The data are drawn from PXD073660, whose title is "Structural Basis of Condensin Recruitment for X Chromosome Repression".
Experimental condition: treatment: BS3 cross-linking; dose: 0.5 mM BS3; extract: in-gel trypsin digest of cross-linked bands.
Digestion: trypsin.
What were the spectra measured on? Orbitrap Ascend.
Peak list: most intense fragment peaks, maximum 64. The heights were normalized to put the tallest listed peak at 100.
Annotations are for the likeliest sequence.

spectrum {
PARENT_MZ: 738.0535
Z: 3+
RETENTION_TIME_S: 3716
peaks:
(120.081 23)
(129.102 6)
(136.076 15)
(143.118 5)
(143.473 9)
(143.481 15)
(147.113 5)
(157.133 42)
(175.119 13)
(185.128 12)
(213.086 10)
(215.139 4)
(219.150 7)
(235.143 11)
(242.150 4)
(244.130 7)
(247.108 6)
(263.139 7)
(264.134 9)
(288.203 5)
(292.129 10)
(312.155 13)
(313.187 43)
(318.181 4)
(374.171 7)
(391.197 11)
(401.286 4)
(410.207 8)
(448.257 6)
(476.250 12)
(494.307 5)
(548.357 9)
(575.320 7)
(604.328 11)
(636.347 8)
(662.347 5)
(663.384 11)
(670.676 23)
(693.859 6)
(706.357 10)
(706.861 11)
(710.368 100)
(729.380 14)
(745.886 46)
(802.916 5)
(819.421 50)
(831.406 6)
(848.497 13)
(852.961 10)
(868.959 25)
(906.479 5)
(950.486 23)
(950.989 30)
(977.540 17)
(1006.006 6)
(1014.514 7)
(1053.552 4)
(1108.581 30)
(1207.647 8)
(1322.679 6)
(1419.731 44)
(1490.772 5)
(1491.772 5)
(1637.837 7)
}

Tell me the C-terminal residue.
R, that is, arginine.

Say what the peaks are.
ion	m/z
y1 +R	175.119
y2 +L	288.203
y3 +L	401.286
y4 +F	548.357
y5 +D	663.384
y6 +K(cam)	848.497
y7 +E	977.540
y8 +M	1108.581
y9 +V	1207.647
y9^2+	604.328
y10 +D	1322.679
y11 +P	1419.731
y11^2+	710.368
y12 +A	1490.772
y12^2+	745.886
y13 +F	1637.837
y13^2+	819.421
y14^2+ +V	868.959
y15^2+ +Y	950.486
y16^2+ +Q	1014.514
b2 +AI	185.128
b3 +Q	313.187
b4 +Y	476.250
b5 +V	575.320
y16-17^2+	1006.006
a2	157.133
a4	448.257
internal PD	213.086
internal YV-28	235.143
internal IQ	242.150
internal YV	263.139
internal QY-28	264.134
internal QY	292.129
internal PDV	312.155
internal VFA	318.181
internal QYV	391.197
internal YVF	410.207
imm F	120.081
imm Y	136.076
y15^2+ 13C	950.989
y12 13C	1491.772

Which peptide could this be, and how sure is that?
AIQYVFAPDVMEK(cam)DFLLR (highly likely, 85%) / none of these (less likely, 15%)

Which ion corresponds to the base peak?
It is y11^2+ at m/z 710.368: the last 11 residues (PDVMEKDFLLR), charge 2+.

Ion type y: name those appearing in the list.
y1, y2, y3, y4, y5, y6, y7, y8, y9, y10, y11, y12, y13, y14, y15 and y16.

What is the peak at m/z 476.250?
m/z 476.250: b4, the first 4 residues (AIQY), charge 1+.